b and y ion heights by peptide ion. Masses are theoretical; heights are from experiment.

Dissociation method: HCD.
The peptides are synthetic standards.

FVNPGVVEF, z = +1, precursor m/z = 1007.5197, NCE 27
{647.3399, 100} "y6"
{614.3297, 38} "b6"
{515.2612, 17} "b5"
{713.3981, 16} "b7"
{361.1870, 15} "b3"
{761.3828, 11} "y7"
{842.4407, 10} "b8"
{247.1441, 6} "b2"
{394.1973, 3} "y3"
{295.1288, 1} "y2"
{458.2398, 1} "b4"

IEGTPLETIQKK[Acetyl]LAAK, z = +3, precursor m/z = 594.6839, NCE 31
{691.4243, 100} "y12²⁺"
{770.4589, 54} "y14²⁺"
{834.9802, 29} "y15²⁺"
{243.1339, 24} "b2"
{1042.6619, 13} "y9"
{1171.7045, 11} "y10"
{828.5302, 10} "y7"
{218.1499, 7} "y2"
{289.1870, 7} "y3"
{586.3559, 7} "y10²⁺"
{642.8979, 6} "y11²⁺"
{700.4716, 6} "y6"
{741.9481, 6} "y13²⁺"
{941.6143, 6} "y8"
{147.1128, 5} "y1"
{572.3766, 5} "y5"
{300.1554, 4} "b3"
{402.2711, 4} "y4"
{1381.8413, 4} "y12"
{521.8346, 3} "y9²⁺"
{1284.7886, 3} "y11"
{401.2031, 2} "b4"
{498.2558, 2} "b5"

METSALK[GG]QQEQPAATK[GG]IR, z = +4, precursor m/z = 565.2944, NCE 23
{702.4257, 100} "y5"
{435.7614, 78} "y7²⁺"
{870.5156, 72} "y7"
{666.6957, 62} "y16³⁺"
{694.8274, 59} "b11²⁺"
{261.0904, 55} "b2"
{631.3886, 47} "y4"
{692.3706, 22} "y11²⁺"
{709.7100, 22} "y17³⁺"
{288.2030, 19} "y2"
{530.3409, 19} "y3"
{316.1979, 14} "y4²⁺"
{773.4628, 14} "y6"
{778.8723, 13} "b13²⁺"
{813.4395, 13} "y12²⁺"
{630.7981, 12} "b10²⁺"
{628.3413, 11} "y10²⁺"
{633.0132, 11} "y15³⁺"
{633.2913, 11} "b6"
{869.9816, 11} "y13²⁺"
{362.1380, 9} "b3"
{875.4291, 9} "b7"
{175.1190, 8} "y1"
{351.7165, 8} "y5²⁺"
{542.6288, 7} "y12³⁺"
{499.7907, 6} "y8²⁺"
{502.2475, 6} "b8²⁺"
{438.2182, 5} "b7²⁺"
{566.2768, 5} "b9²⁺"
{604.0025, 5} "y14³⁺"
{905.5001, 5} "y14²⁺"
{580.3235, 4} "y13³⁺"

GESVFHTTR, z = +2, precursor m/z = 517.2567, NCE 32
{661.3416, 100} "y5"
{514.2732, 64} "y4"
{847.4421, 49} "y7"
{187.0713, 32} "b2"
{377.2143, 31} "y3"
{274.1034, 30} "b3"
{331.1745, 27} "y5²⁺"
{424.2247, 27} "y7²⁺"
{760.4100, 20} "y6"
{257.6403, 12} "y4²⁺"
{380.7086, 10} "y6²⁺"
{175.1190, 8} "y1"
{276.1666, 7} "y2"
{488.7460, 7} "y8²⁺"
{373.1718, 4} "b4"
{657.2991, 2} "b6"

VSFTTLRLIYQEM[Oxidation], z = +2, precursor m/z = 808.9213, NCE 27
{1031.6248, 100} "b9"
{295.0958, 53} "y2"
{1194.6881, 51} "b10"
{586.2177, 50} "y4"
{1322.7467, 44} "b11"
{166.0532, 38} "y1"
{918.5407, 29} "b8"
{805.4567, 26} "b7"
{1451.7893, 24} "b12"
{1182.6188, 22} "y9"
{423.1544, 21} "y3"
{968.4870, 21} "y7"
{1283.6664, 20} "y10"
{187.1077, 14} "b2"
{699.3018, 10} "y5"
{812.3859, 8} "y6"
{1430.7349, 8} "y11"
{435.2238, 6} "b4"
{1517.7668, 4} "y12"
{334.1761, 3} "b3"
{649.3555, 3} "b6"
{726.3983, 3} "b12²⁺"

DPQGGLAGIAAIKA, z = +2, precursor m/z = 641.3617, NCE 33
{218.1499, 100} "y2"
{941.5778, 72} "y11"
{213.0870, 40} "b2"
{473.3082, 35} "y5"
{643.4138, 35} "y7"
{341.1456, 34} "b3"
{714.4509, 33} "y8"
{583.8482, 31} "y13²⁺"
{455.1885, 23} "b5"
{331.2340, 22} "y3"
{402.2711, 22} "y4"
{884.5564, 22} "y10"
{398.1670, 21} "b4"
{568.2725, 20} "b6"
{639.3097, 17} "b7"
{951.4894, 15} "b11"
{809.4152, 14} "b9"
{1069.6365, 14} "y12"
{696.3311, 13} "b8"
{880.4523, 11} "b10"
{827.5349, 10} "y9"
{586.3923, 6} "y6"
{1064.5735, 3} "b12"
{535.3218, 2} "y12²⁺"

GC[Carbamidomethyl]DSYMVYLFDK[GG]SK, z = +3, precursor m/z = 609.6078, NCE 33
{738.3781, 100} "y5"
{851.4622, 48} "y6"
{1014.5255, 48} "y7"
{591.3097, 40} "y4"
{476.2827, 23} "y3"
{714.2222, 14} "b6"
{218.0594, 13} "b2"
{813.2906, 13} "b7"
{1113.5939, 12} "y8"
{583.1817, 8} "b5"
{234.1448, 6} "y2"
{333.0863, 6} "b3"
{369.6927, 5} "y5²⁺"
{976.3539, 5} "b8"
{1244.6344, 5} "y9"
{147.1128, 3} "y1"
{420.1183, 3} "b4"
{426.2347, 3} "y6²⁺"

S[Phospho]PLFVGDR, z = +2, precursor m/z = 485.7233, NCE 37
{593.3042, 100} "y5"
{175.1190, 32} "y1"
{446.2358, 26} "y4"
{706.3882, 17} "y6"
{347.1674, 13} "y3"
{378.1425, 7} "b3"
{402.2242, 2} "y7²⁺"
{803.4410, 2} "y7"
{265.0584, 1} "b2"
{290.1459, 1} "y2"
{297.1557, 1} "y5²⁺"